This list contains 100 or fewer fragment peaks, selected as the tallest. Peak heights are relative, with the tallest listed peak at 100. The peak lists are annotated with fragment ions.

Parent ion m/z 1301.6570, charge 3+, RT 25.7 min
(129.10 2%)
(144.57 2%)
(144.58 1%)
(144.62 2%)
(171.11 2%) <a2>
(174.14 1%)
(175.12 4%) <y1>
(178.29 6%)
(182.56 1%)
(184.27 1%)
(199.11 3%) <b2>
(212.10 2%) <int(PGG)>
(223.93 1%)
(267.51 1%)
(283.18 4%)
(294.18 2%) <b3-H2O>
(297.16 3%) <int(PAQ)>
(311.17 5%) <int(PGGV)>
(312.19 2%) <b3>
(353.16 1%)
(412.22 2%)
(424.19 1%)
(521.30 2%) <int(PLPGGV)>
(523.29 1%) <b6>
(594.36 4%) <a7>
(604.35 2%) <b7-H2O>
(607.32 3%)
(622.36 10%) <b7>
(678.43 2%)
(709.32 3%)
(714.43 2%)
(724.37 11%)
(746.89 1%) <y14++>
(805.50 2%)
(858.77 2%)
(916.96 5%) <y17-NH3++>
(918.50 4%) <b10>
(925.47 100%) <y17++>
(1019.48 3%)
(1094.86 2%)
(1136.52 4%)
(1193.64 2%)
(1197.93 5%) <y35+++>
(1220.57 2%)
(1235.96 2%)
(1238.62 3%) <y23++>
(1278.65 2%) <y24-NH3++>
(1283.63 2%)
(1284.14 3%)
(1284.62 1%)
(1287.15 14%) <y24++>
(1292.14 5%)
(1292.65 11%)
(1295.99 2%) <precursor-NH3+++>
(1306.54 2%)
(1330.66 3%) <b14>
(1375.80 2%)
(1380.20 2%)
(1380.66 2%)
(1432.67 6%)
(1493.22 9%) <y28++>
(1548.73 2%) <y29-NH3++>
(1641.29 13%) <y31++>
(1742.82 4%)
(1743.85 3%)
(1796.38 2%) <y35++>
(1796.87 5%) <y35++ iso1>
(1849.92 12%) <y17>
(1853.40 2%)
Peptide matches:
1) TPLPGGVPAQPEGEPPGLFPDPPYPYRYPAAAAANTAR [0.90]
Molecular formula: C180H264N46O52 | Calculated mass: 3901.9428 Da | Matched intensity: 66% | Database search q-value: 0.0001 | Residues whose order the peaks leave open: T1-P2, P4-G6, P8-Q10, P11-E14, P16-D21, P22-Y24, P25-A37

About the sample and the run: Source organism: Mus musculus. Sample details: material: chromatoid body from testis; genotype: Smg6 germ-cell conditional knockout (Ngn3-Cre); extract: DDX4 immunoprecipitation (chromatoid body isolation). Protease used: trypsin. Instrument used: LTQ Orbitrap Elite. Fragmentation used: HCD.